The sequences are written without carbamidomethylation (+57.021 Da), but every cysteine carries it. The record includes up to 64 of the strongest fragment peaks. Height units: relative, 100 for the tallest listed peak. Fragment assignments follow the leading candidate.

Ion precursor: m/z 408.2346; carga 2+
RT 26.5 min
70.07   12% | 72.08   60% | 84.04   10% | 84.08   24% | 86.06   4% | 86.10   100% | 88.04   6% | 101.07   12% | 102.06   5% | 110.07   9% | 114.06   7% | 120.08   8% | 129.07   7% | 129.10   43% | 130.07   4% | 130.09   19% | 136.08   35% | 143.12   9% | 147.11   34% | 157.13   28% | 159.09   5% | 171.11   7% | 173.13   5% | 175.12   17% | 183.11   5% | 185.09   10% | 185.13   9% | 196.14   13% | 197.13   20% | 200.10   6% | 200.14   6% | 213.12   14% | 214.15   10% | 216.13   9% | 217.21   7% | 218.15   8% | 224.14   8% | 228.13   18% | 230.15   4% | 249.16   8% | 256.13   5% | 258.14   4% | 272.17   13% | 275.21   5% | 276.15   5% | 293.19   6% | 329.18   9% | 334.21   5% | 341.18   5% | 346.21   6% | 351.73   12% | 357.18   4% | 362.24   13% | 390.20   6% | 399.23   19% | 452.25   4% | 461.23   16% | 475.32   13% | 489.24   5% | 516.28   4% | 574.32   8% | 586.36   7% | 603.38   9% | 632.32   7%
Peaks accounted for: 147.11: y1 | 218.15: y2 | 346.21: y3 | 461.23: y4 | 574.32: y5 | 129.10: y1-H2O | 130.09: y1-NH3 | 200.14: y2-H2O | 329.18: y3-NH3 | 224.14: b2-H2O | 452.25: b4-H2O | 101.07: a1 | 214.15: a2 | 399.23: parent-H2O^2+ | 357.18: internal IDQ | 84.04: Imm-Q-NH3 | 84.08: Imm-K-NH3 | 86.10: Imm-L/I | 88.04: Imm-D
Peptide: QLIDQAK
Estimated confidence: 0.98
Modified residues: none; Precursor error: -0.3 ppm; Backbone bonds with an ion: 5 of 6; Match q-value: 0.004; Protein: Copper homeostasis protein cutC homolog (Cutc, Q9D8X1); Residues: 186-192; Taxon: Mus musculus; Neutral mass: 814.455 Da

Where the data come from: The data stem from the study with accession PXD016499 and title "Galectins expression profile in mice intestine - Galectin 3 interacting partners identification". The sample was taken from Mus musculus. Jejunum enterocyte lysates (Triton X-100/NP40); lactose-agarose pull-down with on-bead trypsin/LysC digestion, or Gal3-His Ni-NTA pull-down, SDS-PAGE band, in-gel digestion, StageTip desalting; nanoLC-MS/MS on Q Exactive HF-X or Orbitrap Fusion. Conditions of this sample: strain: C57BL/6; material: jejunum enterocytes. Protease: trypsin. How were the ions fragmented? By HCD.